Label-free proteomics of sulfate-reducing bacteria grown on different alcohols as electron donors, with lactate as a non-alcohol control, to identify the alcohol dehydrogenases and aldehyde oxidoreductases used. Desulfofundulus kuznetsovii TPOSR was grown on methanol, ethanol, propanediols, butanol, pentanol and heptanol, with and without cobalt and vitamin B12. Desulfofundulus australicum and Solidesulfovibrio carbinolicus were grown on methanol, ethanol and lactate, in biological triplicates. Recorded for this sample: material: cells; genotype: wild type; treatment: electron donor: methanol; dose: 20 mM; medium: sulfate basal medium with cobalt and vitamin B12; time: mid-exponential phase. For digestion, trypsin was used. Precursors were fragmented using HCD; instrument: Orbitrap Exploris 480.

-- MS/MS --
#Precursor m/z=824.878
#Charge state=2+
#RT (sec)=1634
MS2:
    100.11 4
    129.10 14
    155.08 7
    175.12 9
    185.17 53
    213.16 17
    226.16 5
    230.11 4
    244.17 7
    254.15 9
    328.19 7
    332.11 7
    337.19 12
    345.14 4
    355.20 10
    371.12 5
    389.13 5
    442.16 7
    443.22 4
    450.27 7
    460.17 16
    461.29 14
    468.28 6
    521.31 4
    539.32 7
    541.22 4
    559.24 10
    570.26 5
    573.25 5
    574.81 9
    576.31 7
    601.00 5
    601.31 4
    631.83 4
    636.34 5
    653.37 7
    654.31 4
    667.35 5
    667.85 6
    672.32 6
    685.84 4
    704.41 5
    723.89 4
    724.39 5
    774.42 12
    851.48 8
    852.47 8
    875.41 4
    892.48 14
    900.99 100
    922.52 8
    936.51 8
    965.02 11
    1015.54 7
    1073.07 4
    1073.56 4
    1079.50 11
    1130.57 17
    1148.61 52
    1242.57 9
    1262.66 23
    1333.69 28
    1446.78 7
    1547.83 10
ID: YDKYGFFMESHPK
Certainty: 85%
Competing matches: something else [15%]
Theoretical neutral mass: 1647.7392 Da
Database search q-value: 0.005
Order not shown by the fragments: Y1-D2, G5-F6, F7-H11, P12-K13
Fragment annotation: 129.10 = y1-18 | 1079.50 = y9 | 1242.57 = y10 | 244.17 = y2 | 570.26 = b4 | 226.16 = y2-18 | 685.84 = y11^2+ | 875.41 = y7